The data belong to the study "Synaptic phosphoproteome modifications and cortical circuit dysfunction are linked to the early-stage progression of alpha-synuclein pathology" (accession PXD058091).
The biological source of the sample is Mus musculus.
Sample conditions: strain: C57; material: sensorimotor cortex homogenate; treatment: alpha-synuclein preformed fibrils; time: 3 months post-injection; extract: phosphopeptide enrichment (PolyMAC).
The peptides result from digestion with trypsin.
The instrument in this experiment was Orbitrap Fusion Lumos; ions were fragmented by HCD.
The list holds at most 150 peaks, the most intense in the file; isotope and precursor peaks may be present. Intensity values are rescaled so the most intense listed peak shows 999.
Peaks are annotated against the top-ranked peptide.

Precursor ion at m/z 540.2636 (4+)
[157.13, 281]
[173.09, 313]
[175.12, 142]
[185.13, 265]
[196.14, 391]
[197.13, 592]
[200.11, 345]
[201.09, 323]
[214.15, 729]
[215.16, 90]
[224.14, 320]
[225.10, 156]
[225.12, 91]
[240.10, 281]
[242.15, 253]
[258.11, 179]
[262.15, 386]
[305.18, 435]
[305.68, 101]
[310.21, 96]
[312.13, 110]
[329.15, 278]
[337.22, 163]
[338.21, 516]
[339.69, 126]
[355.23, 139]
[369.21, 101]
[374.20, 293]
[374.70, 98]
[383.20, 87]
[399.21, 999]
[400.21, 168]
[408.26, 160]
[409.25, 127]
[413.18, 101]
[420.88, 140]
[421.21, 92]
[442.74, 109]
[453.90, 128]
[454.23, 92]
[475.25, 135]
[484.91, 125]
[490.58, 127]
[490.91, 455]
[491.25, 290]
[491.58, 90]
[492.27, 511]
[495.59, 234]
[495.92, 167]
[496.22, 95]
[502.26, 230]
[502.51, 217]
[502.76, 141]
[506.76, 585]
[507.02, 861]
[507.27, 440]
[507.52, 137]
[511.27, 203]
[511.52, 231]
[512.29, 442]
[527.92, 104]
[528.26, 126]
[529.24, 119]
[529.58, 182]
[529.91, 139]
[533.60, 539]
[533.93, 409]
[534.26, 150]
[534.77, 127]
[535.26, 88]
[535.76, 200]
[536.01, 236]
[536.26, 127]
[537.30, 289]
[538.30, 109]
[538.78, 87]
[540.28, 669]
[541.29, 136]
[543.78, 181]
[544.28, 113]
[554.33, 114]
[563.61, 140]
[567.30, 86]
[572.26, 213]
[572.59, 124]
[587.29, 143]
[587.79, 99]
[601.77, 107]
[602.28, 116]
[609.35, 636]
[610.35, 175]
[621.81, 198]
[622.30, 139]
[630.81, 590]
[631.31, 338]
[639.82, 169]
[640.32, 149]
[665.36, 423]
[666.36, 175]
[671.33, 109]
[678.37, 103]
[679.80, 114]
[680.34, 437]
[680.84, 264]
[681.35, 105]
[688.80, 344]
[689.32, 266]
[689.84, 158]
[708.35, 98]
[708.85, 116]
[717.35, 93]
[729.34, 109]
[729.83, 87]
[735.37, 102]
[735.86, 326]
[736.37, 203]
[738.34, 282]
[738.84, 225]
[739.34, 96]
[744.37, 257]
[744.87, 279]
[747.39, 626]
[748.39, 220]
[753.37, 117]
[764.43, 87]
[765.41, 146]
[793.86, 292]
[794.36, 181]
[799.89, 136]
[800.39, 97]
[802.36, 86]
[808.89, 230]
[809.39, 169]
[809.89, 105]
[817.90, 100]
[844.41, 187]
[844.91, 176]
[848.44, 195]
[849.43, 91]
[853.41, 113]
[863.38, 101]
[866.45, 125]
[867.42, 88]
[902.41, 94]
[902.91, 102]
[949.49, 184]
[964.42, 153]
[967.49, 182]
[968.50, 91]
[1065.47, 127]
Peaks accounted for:
y1: 175.12
y2: 262.15
y3: 399.21
y3^2+: 200.11
y4: 512.29
y5: 609.35
y5^2+: 305.18
y7: 863.38
y8: 964.42
y9: 1065.47
y10^2+: 601.77
y12^2+: 688.80
y13^2+: 738.34
y14^2+: 802.36
y16^2+: 902.41
b2: 242.15
b3: 355.23
y6-98: 678.37
y6-98^2+: 339.69
y7-98^2+: 383.20
y8-98: 866.45
y9-98: 967.49
y12-18^2+: 679.80
y13-18^2+: 729.34
y14-98^2+: 753.37
y14-17^2+: 793.86
y15-98^2+: 817.90
y16-98^2+: 853.41
b2-18: 224.14
b2-17: 225.12
b3-18: 337.22
b3-17: 338.21
b4-18: 408.26
b4-17: 409.25
b5-18: 537.30
b6-18: 665.36
b7-18: 764.43
b12-17^2+: 639.82
a2: 214.15
precursor-18^4+: 535.76
precursor-17^4+: 536.01
internal-LA-28: 157.13
internal-AE-28: 173.09
internal-LA: 185.13
internal-AE: 201.09
internal-SH: 225.10
internal-EQ-18: 240.10
internal-EQ: 258.11
internal-SSH: 312.13
internal-AEQ: 329.15
internal-SSHT: 413.18
a2 13C: 215.16
y5^2+ 13C: 305.68
y3 13C: 400.21
precursor-17^4+ 13C: 536.26
y10^2+ 13C: 602.28
y5 13C: 610.35
b12-17^2+ 13C: 640.32
b6-18 13C: 666.36
y13^2+ 13C: 738.84
y13^2+ 13C2: 739.34
y14-17^2+ 13C: 794.36
y16^2+ 13C: 902.91
y9-98 13C: 968.50
Best match: QLLAEQVSSHTTSS(ph)PLHSR
Est. probability: 95%
PTMs: phosphorylation on S14 | Intensity explained: 43% | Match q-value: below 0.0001 | Neutral mass: 2157.025 Da